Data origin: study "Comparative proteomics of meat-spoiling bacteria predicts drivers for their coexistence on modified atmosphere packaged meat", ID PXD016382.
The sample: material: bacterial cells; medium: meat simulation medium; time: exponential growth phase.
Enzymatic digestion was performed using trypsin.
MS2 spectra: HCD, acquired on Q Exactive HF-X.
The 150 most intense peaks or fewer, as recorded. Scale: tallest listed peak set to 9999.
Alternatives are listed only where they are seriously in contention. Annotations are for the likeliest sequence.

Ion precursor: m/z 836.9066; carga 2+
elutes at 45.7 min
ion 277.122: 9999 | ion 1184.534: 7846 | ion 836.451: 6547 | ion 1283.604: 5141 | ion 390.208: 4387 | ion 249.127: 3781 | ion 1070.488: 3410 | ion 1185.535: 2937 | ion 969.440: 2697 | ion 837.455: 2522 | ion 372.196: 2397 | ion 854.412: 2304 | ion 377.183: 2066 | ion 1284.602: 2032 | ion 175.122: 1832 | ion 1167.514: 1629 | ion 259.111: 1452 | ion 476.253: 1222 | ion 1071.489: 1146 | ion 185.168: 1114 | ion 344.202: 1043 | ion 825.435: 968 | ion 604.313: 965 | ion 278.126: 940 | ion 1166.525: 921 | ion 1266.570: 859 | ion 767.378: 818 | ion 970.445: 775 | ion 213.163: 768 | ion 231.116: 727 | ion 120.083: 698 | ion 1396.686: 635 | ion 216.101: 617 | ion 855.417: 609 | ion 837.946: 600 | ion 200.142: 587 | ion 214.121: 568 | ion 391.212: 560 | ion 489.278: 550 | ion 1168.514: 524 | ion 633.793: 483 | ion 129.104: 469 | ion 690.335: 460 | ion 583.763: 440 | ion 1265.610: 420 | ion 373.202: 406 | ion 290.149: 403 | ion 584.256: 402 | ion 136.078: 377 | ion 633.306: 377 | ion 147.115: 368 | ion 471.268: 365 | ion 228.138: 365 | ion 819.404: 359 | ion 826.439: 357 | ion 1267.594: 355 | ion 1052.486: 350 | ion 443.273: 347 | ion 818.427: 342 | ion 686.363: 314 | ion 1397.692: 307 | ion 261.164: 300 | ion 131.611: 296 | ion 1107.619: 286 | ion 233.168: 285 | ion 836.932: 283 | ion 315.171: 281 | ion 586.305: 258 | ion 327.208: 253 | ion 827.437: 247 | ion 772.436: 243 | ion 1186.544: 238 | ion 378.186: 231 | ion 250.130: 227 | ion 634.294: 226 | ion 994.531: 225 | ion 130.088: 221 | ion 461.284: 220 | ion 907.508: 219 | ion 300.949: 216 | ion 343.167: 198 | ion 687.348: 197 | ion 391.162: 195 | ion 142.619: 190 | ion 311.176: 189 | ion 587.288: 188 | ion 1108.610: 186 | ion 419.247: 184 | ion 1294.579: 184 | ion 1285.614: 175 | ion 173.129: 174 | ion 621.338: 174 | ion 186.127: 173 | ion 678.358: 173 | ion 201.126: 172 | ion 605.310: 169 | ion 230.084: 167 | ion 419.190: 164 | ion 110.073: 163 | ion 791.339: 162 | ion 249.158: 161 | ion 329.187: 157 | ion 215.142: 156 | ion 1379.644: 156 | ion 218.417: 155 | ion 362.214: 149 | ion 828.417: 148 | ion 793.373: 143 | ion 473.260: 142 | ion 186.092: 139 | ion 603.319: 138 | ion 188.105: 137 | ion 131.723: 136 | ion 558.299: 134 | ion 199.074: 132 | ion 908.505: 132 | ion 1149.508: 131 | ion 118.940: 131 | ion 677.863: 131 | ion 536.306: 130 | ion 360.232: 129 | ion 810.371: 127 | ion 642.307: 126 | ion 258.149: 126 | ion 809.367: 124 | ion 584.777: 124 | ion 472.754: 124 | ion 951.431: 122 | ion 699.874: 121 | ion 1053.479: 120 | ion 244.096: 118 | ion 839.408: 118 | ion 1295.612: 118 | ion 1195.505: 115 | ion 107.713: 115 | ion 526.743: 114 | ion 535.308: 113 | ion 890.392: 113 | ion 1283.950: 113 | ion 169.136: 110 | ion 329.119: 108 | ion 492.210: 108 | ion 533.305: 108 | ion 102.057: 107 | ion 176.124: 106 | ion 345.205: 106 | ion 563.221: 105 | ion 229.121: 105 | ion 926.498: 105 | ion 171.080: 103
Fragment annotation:
m/z 175.122: y1
m/z 290.149: y2
m/z 377.183: y3
m/z 476.253: y4
m/z 604.313: y5
m/z 767.378: y6
m/z 854.412: y7
m/z 969.440: y8
m/z 1070.488: y9
m/z 1184.534: y10
m/z 1283.604: y11
m/z 642.307: y11++
m/z 1396.686: y12
m/z 277.122: b2
m/z 390.208: b3
m/z 489.278: b4
m/z 603.319: b5
m/z 819.404: b7
m/z 586.305: y5-H2O
m/z 587.288: y5-NH3
m/z 951.431: y8-H2O
m/z 526.743: y9-H2O++
m/z 1166.525: y10-H2O
m/z 1167.514: y10-NH3
m/z 583.763: y10-H2O++
m/z 584.256: y10-NH3++
m/z 1266.570: y11-NH3
m/z 633.306: y11-H2O++
m/z 633.793: y11-NH3++
m/z 690.335: y12-NH3++
m/z 259.111: b2-H2O
m/z 372.196: b3-H2O
m/z 471.268: b4-H2O
m/z 686.363: b6-H2O
m/z 687.348: b6-NH3
m/z 102.057: a1
m/z 249.127: a2
m/z 362.214: a3
m/z 461.284: a4
m/z 185.168: int IV-CO
m/z 186.127: int VN-CO
m/z 188.105: int NT-CO
m/z 200.142: int QV-CO
m/z 213.163: int IV
m/z 214.121: int VN
m/z 216.101: int NT
m/z 228.138: int QV
m/z 233.168: int FI-CO
m/z 261.164: int FI
m/z 315.171: int VNT
m/z 327.208: int IVN
m/z 360.232: int FIV
m/z 120.083: immonium F
m/z 136.078: immonium Y
m/z 176.124: y1 M+1
m/z 250.130: a2 M+1
m/z 278.126: b2 M+1
m/z 373.202: b3-H2O M+1
m/z 378.186: y3 M+1
m/z 391.212: b3 M+1
m/z 634.294: y11-NH3++ M+1
m/z 855.417: y7 M+1
m/z 970.445: y8 M+1
m/z 1071.489: y9 M+1
m/z 1168.514: y10-NH3 M+1
m/z 1185.535: y10 M+1
m/z 1186.544: y10 M+2
m/z 1284.602: y11 M+1
m/z 1285.614: y11 M+2
m/z 1397.692: y12 M+1
Match: EFIVNTDSYQVSDR
Chance of being right: 0.99
Modified residues: none; Error: +14.7 ppm; Explained intensity: 75%; Backbone bonds with an ion: 12 of 13; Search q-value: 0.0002; Protein: DNA topoisomerase 4 subunit A (parC, A0AAW9JUK9); Location: 775-788; Protein's organism: Carnobacterium maltaromaticum; Measured neutral mass: 1671.799 Da; Order taken from the database: E1-F2